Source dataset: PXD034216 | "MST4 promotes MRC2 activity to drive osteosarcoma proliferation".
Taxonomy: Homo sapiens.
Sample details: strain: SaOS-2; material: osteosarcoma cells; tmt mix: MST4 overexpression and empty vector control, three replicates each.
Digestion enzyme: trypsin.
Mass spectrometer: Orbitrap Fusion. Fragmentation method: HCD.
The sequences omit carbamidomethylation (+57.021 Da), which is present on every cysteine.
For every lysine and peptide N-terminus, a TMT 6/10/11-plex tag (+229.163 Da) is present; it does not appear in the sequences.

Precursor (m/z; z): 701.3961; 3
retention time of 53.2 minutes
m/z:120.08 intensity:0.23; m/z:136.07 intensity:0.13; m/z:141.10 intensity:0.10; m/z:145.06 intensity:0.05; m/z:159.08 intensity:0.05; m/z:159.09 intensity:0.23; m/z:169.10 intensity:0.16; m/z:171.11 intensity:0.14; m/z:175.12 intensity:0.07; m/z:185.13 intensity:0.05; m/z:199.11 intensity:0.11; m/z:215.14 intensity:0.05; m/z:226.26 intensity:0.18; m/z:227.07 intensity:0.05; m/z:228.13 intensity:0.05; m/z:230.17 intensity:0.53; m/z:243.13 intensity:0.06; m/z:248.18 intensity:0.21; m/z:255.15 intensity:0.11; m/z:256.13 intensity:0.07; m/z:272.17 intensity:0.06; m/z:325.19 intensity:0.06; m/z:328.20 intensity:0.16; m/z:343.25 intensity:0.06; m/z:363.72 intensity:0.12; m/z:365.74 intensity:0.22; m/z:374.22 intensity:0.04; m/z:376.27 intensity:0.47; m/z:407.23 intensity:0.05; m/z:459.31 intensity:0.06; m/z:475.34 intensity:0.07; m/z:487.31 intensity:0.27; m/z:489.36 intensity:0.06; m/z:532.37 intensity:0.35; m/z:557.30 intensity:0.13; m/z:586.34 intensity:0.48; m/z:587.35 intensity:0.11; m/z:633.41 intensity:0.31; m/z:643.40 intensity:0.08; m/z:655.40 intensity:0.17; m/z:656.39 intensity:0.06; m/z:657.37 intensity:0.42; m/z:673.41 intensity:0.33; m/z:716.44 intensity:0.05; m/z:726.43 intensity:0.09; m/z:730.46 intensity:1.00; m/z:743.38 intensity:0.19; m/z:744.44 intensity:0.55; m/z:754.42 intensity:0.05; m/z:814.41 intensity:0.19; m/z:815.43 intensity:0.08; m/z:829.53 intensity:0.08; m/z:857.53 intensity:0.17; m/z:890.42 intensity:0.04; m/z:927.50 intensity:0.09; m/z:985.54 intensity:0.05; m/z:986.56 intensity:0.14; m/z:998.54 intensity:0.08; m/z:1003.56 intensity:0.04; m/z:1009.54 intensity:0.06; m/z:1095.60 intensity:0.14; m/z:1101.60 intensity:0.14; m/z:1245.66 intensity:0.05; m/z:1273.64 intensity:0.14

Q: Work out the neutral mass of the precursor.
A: Subtract 1.00728 from the m/z and multiply the result by 3: 2101.166 Da.

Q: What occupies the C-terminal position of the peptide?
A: Lysine, written K.

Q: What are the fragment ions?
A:
| m/z | ion |
|---|---|
| 376.27 | y1 +K |
| 475.34 | y2 +V |
| 532.37 | y3 +G |
| 633.41 | y4 +T |
| 730.46 | y5 +P |
| 365.74 | y5++ |
| 829.53 | y6 +V |
| 1245.66 | y10 |
| 374.22 | b2 +GS |
| 487.31 | b3 +L |
| 673.41 | b5 +VS |
| 744.44 | b6 +A |
| 857.53 | b7 +L |
| 986.56 | b8 +E |
| 1101.60 | b9 +D |
| 1273.64 | b11 +N(deam)G |
| 655.40 | b5-H2O |
| 726.43 | b6-H2O |
| 459.31 | a3 |
| 159.08 | int(SA) |
| 171.11 | int(PT-CO) |
| 185.13 | int(AL) |
| 199.11 | int(PT) |
| 215.14 | int(LE-CO) |
| 243.13 | int(LE) |
| 256.13 | int(PTG) |
| 230.17 | intact tag |

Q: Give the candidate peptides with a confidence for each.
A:
1. GSLVSALEDN(deam)GVPTGVK (confidence 95%)

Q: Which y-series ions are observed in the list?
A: y1, y2, y3, y4, y5, y6 and y10.

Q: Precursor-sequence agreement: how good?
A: We calculate m/z 701.3964, so the error is -0.4 ppm.